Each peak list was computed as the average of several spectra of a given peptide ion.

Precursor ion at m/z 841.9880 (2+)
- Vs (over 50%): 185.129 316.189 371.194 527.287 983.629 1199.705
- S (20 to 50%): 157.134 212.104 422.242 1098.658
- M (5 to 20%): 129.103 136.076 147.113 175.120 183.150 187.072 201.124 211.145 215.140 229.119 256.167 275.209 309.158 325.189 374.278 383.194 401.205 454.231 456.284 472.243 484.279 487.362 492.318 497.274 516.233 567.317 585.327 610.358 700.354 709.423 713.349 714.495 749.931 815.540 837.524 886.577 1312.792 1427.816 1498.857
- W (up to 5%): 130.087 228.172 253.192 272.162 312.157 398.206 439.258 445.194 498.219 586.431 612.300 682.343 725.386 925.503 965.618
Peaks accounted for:
y1 147.113
y2 275.209
y3 374.278
y4 487.362
y5 586.431
y7 714.495
y8 815.540
y9 886.577
y10 983.629
y10++ 492.318
y11 1098.658
y12 1199.705
y13 1312.792
y14 1427.816
y15 1498.857
y15++ 749.931
b2 185.129
b3 256.167
b4 371.194
b5 484.279
b6 585.327
b7 700.354
y1-H2O 129.103
y1-NH3 130.087
y10-H2O 965.618
b6-H2O 567.317
b7-H2O 682.343
a2 157.134
a3 228.172
a5 456.284
int AD 187.072
int DI-CO 201.124
int IT 215.140
int DI 229.119
int PATGA 398.206
int ADIT 401.205
int DITD 445.194
int PATGAV 497.274
Leading candidate: ALADITDPATGAVIVKK
Est. probability: 99%
Elemental formula: C75H131N19O24
Calculated mass: 1681.9614 Da
Intensity explained: 61%
Protein: Formate dehydrogenase-O major subunit (fdoG, P32176)
Residues: 701-717
Order not fixed by the main ion series: A1-L2, G11-A12

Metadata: organism=Escherichia coli. Fragmentation = HCD.